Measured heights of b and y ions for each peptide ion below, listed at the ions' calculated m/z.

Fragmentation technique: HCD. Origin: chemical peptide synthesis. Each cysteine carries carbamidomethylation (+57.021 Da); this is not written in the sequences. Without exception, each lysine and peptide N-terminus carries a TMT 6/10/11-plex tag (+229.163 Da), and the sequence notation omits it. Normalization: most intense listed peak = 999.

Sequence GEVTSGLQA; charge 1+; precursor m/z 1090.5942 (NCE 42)
287.192 [240] (b1) / 416.234 [999] (b2) / 515.303 [250] (b3) / 616.350 [170] (b4)
703.382 [120] (b5) / 760.404 [190] (b6) / 873.488 [20] (b7)

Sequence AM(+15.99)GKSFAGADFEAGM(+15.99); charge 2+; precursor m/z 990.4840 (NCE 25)
166.053 [100] (y1) / 223.075 [120] (y2) / 294.112 [140] (y3) / 301.207 [80] (b1)
423.154 [60] (y4) / 448.243 [50] (b2) / 570.223 [100] (y5) / 584.333 [90] (b7++)
612.844 [50] (b8++) / 648.363 [130] (b9++) / 685.250 [40] (y6) / 705.876 [999] (b10++)
779.410 [220] (b11++) / 813.308 [60] (y8) / 843.932 [779] (b12++) / 862.522 [50] (b4)
879.450 [739] (b13++) / 884.345 [50] (y9) / 907.961 [390] (b14++) / 1167.660 [100] (b7)
1410.745 [60] (b10)

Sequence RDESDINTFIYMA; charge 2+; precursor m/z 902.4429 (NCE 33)
221.095 [110] (y2) / 384.159 [20] (y3) / 473.246 [40] (b6++) / 501.298 [60] (b2)
530.267 [240] (b7++) / 580.791 [739] (b8++) / 654.325 [999] (b9++) / 710.867 [599] (b10++)
792.399 [160] (b11++) / 832.400 [150] (b5) / 857.919 [20] (b12++) / 945.484 [40] (b6)
1059.527 [70] (b7) / 1160.574 [100] (b8) / 1307.643 [150] (b9) / 1420.727 [100] (b10)

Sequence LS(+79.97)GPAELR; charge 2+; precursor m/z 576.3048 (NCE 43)
175.119 [859] (y1) / 288.203 [999] (y2) / 343.254 [310] (b1) / 417.246 [30] (y3)
510.253 [20] (b2) / 567.274 [40] (b3) / 585.336 [80] (y5) / 642.357 [150] (y6)
735.364 [30] (b5) / 864.407 [20] (b6)

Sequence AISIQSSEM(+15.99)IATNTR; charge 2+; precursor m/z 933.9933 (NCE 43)
175.119 [330] (y1) / 276.167 [110] (y2) / 301.207 [999] (b1) / 390.210 [210] (y3)
414.291 [460] (b2) / 491.257 [60] (y4) / 501.323 [609] (b3) / 562.294 [100] (y5)
614.407 [250] (b4) / 675.378 [70] (y6) / 742.466 [180] (b5) / 829.498 [80] (b6)
916.530 [50] (b7) / 1045.573 [60] (b8)

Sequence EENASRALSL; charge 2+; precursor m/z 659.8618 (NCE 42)
132.102 [250] (y1) / 219.134 [609] (y2) / 332.218 [90] (y3) / 359.213 [679] (b1)
458.738 [759] (b6++) / 480.759 [140] (y9++) / 488.255 [519] (b2) / 494.256 [230] (b7++)
550.799 [270] (b8++) / 559.356 [140] (y5) / 594.315 [360] (b9++) / 602.298 [969] (b3)
673.335 [999] (b4) / 717.425 [170] (y7) / 760.367 [490] (b5) / 831.468 [400] (y8)
916.469 [60] (b6) / 960.511 [460] (y9)